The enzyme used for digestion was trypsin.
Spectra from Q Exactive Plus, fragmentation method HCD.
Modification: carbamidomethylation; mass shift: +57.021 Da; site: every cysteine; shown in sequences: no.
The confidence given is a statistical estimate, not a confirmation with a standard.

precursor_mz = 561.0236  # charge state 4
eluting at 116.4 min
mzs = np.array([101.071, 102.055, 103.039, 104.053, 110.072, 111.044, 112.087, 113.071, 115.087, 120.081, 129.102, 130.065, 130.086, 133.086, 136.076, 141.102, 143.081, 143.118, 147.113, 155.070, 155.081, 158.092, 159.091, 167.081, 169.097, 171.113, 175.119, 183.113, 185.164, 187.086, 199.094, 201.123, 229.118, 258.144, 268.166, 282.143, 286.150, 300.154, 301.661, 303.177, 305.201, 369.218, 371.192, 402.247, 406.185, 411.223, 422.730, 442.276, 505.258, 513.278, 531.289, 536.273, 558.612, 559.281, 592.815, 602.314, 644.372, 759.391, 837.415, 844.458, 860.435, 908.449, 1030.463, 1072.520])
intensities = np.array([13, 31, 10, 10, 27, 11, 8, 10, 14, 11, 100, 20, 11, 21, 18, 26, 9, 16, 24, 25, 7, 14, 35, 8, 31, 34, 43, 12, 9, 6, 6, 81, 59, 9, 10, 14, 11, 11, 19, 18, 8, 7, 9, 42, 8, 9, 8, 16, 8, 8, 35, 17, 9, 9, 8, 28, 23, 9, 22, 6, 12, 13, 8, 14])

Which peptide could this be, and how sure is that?
1. VEVAAPAHRGT[+79.9663]PDTDLEVQR (98%)

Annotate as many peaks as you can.
mz,ion
101.071,Q immonium
102.055,E immonium
110.072,H immonium
112.087,R-NH3 immonium
158.092,y1-NH3
175.119,y1
201.123,a2
229.118,b2
282.143,int EVA-H2O
286.150,y2-NH3
300.154,int EVA
303.177,y2
371.192,int EVAA
402.247,y3
513.278,y4-H2O
531.289,y4
644.372,y5
759.391,y6
837.415,y15-H3PO4++
908.449,y17-H3PO4++
1072.520,y9

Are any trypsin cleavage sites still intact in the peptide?
The count is 1, after R9.

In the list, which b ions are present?
b2.

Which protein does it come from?
Ataxin-1-like (ATXN1L, P0C7T5), residues 320 to 339.

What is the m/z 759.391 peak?
For m/z 759.391, the assignment is y6: the last 6 residues (DLEVQR), charge 1+.